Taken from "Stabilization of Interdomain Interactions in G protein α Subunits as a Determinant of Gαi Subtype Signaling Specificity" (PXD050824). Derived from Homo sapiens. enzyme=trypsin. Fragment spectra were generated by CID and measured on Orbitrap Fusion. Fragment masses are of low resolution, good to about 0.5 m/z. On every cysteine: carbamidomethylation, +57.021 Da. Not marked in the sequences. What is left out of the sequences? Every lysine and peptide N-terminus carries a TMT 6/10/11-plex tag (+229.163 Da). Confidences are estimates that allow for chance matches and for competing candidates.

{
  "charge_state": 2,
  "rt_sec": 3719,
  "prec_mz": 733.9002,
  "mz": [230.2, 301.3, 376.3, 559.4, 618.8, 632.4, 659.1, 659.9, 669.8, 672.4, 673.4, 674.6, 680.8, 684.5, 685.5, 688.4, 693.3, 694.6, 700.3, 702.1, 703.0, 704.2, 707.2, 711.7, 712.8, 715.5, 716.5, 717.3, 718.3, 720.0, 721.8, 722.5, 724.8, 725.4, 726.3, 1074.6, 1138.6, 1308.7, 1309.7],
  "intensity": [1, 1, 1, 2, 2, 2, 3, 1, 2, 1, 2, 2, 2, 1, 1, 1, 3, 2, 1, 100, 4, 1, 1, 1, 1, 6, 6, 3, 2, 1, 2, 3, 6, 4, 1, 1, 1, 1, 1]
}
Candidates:
* VTEM[+15.9949]EGQAK - very likely
Modified residues: oxidation on M4
Calculated monoisotopic mass: 1465.7852 Da
Precursor mass error: +0.4 ppm
Matched intensity: 4%
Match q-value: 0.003
Source protein: Uveal autoantigen with coiled-coil domains and ankyrin repeats (UACA, Q9BZF9)
Protein positions: 609-617
Organism: Homo sapiens
Measured neutral mass: 1465.786 Da
Order not shown by the fragments: V1-E5, G6-K9
What each peak is:
632.4,y4
724.8,precursor-H2O++